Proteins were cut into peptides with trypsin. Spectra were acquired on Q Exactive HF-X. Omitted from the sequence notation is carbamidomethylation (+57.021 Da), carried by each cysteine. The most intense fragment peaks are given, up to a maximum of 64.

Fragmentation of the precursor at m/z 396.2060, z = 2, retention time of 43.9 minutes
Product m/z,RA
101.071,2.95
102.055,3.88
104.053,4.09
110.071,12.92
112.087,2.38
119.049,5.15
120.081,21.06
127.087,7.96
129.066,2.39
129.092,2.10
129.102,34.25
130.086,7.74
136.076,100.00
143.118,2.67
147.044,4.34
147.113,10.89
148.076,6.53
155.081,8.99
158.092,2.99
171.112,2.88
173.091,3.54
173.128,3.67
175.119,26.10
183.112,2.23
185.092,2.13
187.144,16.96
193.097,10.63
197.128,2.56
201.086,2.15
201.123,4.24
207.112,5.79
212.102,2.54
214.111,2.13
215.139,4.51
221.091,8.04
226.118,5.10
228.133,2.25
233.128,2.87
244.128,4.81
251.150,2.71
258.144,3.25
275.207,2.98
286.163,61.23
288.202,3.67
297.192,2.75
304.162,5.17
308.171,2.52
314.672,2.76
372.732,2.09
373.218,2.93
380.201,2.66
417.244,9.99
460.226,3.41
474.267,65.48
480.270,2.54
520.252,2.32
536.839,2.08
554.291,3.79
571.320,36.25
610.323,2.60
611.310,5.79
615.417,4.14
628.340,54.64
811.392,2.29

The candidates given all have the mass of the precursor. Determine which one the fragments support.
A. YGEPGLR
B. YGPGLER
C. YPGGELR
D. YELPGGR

The peptide is YGPGLER (B).

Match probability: 99%
What each peak is: 102.055 immonium E, 112.087 immonium R-NH3, 127.087 GP-CO internal, 136.076 immonium Y, 143.118 GL-CO internal, 155.081 GP internal, 158.092 y1-NH3, 171.112 GL internal, 175.119 y1, 193.097 a2, 212.102 GPG internal, 221.091 b2, 286.163 y5^2, 304.162 y2, 314.672 y6^2, 417.244 y3, 474.267 y4, 554.291 y5-NH3, 571.320 y5, 611.310 y6-NH3, 628.340 y6